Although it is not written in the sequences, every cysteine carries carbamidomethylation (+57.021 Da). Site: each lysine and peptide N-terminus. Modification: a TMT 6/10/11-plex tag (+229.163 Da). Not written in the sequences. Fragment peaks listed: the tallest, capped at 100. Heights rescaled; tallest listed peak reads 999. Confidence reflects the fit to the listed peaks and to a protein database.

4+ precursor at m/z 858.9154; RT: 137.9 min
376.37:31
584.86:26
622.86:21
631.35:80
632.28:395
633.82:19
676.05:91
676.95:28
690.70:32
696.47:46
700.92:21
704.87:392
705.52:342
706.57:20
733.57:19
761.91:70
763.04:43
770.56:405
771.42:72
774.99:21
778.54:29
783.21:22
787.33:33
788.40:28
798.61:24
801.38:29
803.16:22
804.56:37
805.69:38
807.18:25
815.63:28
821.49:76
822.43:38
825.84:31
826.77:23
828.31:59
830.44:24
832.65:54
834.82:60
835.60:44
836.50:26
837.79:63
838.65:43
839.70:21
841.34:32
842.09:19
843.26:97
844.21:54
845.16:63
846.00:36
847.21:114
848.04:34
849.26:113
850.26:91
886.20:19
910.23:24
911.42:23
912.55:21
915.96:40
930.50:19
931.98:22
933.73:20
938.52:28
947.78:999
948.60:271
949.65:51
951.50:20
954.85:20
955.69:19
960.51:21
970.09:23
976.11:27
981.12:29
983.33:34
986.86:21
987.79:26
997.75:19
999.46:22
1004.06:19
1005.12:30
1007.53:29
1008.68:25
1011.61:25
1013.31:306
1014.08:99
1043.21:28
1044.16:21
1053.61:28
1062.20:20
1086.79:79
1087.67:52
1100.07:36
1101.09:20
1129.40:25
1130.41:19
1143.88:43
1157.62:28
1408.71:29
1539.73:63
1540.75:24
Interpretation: IYAEDPDNNFMPGAGPLVHLSTPSADMSTR, 90%
PTMs: only the fixed ones; Monoisotopic mass: 3431.6329 Da; Mass error: -0.1 ppm; Intensity explained: 45%; Bonds covered: 3 of 29; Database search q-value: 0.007; Source protein: Methylcrotonoyl-CoA carboxylase subunit alpha, mitochondrial (Mccc1, Q99MR8); Protein positions: 382-411; Residues whose order the peaks leave open: I1-D5, P6-F10, P12-R30
Annotated peaks: y19 2+ at 947.78, y19 3+ at 632.28, y20 2+ at 1013.31, y20 3+ at 676.05, b5 at 821.49, b10 at 1408.71, b10 2+ at 704.87, b11 at 1539.73, b11 2+ at 770.56, y8-NH3 or b13 2+ at 847.21, b5 13C at 822.43, b11 13C at 1540.75

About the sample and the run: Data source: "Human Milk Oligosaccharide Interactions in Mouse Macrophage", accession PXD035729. Species of origin: Mus musculus. Experimental condition: strain: RAW 264.7; material: macrophage cells; extract: streptavidin enrichment of probe-crosslinked proteins. Digestion protease: trypsin. The technique used to fragment the peptides was CID. Low-resolution MS/MS; allow 0.5 m/z on fragment masses.